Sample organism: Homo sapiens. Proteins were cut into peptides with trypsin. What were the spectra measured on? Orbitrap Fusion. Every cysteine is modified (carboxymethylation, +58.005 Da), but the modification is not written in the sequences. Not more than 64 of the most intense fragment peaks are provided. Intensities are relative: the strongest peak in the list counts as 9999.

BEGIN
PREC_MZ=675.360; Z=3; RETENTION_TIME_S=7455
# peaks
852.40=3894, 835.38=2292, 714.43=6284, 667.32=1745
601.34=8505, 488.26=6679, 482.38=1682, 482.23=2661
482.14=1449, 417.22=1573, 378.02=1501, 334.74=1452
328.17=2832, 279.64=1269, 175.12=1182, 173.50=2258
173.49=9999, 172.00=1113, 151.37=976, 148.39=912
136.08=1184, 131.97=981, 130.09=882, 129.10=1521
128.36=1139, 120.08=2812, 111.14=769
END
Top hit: DKYM[Oxidation]ANLPFTLILANQR (prob. 90%)
Modified residues: oxidation on M4
Monoisotopic mass: 2023.0561 Da
Bonds covered: 6 of 16
Protein match: Rho GTPase-activating protein 5 (ARHGAP5, Q13017)
Observed mass: 2023.058 Da
Stretches of unproven order: D1-L7, P8-L11, N15-Q16
Annotated peaks: imm F = 120.08, imm Y = 136.08, y1 = 175.12, y3 = 417.22, y4 = 488.26, y5 = 601.34, y6 = 714.43, b7-17 = 835.38, b7 = 852.40